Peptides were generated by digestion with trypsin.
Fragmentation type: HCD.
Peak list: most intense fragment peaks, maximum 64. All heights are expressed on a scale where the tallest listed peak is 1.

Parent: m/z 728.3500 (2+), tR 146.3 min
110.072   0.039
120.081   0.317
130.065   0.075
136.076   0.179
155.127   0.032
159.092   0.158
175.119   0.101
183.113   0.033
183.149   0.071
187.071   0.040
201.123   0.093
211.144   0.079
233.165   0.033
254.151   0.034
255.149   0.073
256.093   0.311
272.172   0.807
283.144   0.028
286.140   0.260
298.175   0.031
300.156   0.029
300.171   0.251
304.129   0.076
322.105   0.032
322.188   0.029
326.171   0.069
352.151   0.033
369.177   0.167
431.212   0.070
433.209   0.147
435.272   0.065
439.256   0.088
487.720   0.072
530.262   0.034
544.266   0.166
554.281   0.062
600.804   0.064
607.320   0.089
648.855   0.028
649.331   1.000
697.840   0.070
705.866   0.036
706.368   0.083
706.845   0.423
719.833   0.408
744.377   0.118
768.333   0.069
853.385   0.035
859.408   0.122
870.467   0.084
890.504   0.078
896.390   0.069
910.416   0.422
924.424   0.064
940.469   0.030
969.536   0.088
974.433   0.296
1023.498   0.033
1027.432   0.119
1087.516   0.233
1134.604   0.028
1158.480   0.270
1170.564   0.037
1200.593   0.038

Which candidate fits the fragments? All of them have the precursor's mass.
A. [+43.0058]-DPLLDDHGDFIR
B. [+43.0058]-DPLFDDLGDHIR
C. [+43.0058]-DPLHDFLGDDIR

A, namely [+43.0058]-DPLLDDHGDFIR. Ion matches (b and y): 14 for A, 8 for B and 9 for C.

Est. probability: 99%
Assignments: 649.331 y_11^2; 719.833 p-17^2; 120.081 Imm-F; 256.093 b_2; 974.433 y_8; 1087.516 y_9; 369.177 b_3; 544.266 y_9^2; 433.209 int. GDFI; 859.408 y_7; 744.377 y_6; 175.119 y_1; 607.320 y_5; 439.256 int. PLLD; 211.144 int. PL; 487.720 y_8^2; 183.149 int. PL-28; 435.272 y_3; 600.804 y_10^2; 554.281 int. PLLDD; 110.072 Imm-H; 1200.593 y_10